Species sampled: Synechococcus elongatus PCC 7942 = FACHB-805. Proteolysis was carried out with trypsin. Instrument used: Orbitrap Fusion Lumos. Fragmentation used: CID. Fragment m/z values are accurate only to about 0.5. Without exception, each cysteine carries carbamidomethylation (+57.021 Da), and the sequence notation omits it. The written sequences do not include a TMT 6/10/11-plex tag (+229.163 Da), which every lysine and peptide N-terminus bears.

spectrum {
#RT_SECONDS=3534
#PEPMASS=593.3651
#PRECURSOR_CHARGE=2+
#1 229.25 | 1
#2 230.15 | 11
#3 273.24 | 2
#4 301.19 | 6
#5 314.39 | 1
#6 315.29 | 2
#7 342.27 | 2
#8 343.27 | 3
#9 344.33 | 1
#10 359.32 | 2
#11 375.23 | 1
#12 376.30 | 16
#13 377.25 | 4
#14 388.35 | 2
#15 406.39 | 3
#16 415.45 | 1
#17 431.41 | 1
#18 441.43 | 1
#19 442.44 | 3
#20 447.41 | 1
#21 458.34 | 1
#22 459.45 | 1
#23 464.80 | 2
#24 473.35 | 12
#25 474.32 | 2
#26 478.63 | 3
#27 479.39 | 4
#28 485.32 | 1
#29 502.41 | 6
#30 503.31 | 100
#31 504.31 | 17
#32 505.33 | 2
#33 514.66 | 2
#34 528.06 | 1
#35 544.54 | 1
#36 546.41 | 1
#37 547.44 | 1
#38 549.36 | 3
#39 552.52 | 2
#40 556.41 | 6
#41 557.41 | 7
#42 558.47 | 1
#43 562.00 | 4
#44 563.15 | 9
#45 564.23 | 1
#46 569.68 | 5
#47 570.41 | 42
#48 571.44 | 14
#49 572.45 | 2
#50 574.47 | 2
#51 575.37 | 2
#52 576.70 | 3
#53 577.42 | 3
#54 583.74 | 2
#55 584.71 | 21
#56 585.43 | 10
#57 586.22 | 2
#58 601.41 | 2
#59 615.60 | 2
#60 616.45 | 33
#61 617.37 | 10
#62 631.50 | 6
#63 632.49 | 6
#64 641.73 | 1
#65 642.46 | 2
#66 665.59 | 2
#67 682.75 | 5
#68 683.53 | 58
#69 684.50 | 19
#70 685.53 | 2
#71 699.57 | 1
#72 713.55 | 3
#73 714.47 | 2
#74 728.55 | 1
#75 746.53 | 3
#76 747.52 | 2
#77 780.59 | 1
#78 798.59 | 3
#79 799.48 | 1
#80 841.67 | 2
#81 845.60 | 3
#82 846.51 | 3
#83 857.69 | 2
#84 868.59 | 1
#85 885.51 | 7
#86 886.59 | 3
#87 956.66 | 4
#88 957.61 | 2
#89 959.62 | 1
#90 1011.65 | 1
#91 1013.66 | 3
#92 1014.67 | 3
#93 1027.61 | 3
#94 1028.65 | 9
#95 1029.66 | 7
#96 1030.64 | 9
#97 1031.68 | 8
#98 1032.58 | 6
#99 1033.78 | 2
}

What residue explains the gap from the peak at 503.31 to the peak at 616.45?
Between the peaks lies a gap of 113.14, matching leucine or isoleucine (L/I), for which the residue mass is 113.08.

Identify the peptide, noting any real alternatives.
ASDLPPK
Reliability: 0.99

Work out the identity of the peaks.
{"y1": 376.30, "y2": 473.35, "y3": 570.41, "y4": 683.53, "y5": 798.59, "y6": 885.51, "b1": 301.19, "b3": 503.31, "b4": 616.45, "b5": 713.55, "prec-H2O^2": 584.71, "y1 13C": 377.25, "y2 13C": 474.32, "b3 13C": 504.31, "y3 13C": 571.44, "b4 13C": 617.37, "y4 13C": 684.50, "y5 13C": 799.48, "y6 13C": 886.59}

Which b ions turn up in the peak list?
b1, b3, b4 and b5.

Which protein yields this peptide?
Probable cytosol aminopeptidase (pepA, O06865), residues 229 to 235 (not unique: other genes encoding it, 1).

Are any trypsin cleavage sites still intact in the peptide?
None were missed.

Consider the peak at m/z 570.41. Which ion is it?
The ion observed at m/z 570.41 is y3. It represents the last 3 residues (PPK), charge 1+.